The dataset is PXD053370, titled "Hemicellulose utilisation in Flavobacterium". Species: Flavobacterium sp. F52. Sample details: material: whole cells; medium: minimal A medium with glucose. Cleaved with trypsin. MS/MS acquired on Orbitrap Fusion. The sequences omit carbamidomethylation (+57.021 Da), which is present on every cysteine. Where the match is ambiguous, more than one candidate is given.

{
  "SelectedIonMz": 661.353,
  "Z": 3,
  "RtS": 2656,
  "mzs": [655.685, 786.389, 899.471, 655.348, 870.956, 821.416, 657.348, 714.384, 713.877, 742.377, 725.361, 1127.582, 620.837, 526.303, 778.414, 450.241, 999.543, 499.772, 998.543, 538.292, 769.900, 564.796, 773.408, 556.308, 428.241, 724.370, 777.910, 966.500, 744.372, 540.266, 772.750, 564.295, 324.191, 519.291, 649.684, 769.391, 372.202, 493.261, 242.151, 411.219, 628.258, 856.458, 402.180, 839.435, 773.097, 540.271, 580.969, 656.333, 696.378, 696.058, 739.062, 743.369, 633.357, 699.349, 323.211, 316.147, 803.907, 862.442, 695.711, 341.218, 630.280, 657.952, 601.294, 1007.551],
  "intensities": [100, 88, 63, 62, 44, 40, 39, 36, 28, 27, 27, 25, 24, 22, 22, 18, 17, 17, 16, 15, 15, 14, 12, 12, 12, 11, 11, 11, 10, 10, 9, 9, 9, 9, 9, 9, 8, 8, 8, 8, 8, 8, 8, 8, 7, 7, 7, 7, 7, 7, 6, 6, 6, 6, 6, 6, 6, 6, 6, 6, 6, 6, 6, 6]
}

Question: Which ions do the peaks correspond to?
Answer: b4-NH3 at 411.219 | y7++ at 450.241 | y8++ at 499.772 | y4 at 526.303 | b5-H2O at 538.292 | b5 at 556.308 | y9++ at 564.295 | y10++ at 620.837 | precursor-H2O+++ at 655.348 | precursor-NH3+++ at 655.685 | y5 at 657.348 | y11++ at 713.877 | y11++ isotope at 714.384 | b6-H2O at 724.370 | b6-NH3 at 725.361 | y12-NH3++ at 769.391 | y12++ at 777.910 | y6 at 786.389 | y7 at 899.471 | b8-H2O at 966.500 | y8 at 998.543 | y8 isotope at 999.543 | y9 at 1127.582

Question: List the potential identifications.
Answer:
1. NIVTQWLEVIEMTHLR - 99%

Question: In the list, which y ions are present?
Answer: y4, y5, y6, y7, y8, y9, y10, y11 and y12.

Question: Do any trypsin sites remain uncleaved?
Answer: Missed cleavages: none.

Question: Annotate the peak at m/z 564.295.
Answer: Peak m/z 564.295 -> y9++: the last 9 residues (EVIEMTHLR), charge 2+.